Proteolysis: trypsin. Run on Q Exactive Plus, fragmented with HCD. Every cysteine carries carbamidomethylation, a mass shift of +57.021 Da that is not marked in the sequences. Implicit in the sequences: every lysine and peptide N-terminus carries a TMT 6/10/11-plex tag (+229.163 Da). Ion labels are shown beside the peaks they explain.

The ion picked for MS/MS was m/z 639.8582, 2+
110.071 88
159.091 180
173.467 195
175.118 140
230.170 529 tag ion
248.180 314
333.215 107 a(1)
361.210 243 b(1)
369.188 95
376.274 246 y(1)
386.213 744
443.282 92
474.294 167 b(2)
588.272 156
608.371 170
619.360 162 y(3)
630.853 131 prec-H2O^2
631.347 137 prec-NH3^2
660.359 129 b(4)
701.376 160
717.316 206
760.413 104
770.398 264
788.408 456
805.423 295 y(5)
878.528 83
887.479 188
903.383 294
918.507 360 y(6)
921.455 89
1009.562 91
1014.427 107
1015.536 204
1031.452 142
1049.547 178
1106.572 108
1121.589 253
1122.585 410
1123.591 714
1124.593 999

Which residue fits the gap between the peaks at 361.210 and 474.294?
The residue mass of leucine or isoleucine (L/I) is 113.084, which matches the gap of 113.084.

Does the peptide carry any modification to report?
The answer is no.

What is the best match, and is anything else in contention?
MLGENEK (prob. 90%)
Apparently also in the isolation window: VNSNGSVQWESDPNR (3+, m/z 639.98): y(1) 175.118, y(3) 386.213, b(2) 443.282, y(5) 588.272, b(5) 701.376, y(6) 717.316, b(6) 788.408, b(7) 887.479, b(8) 1015.536, y(8) 1031.452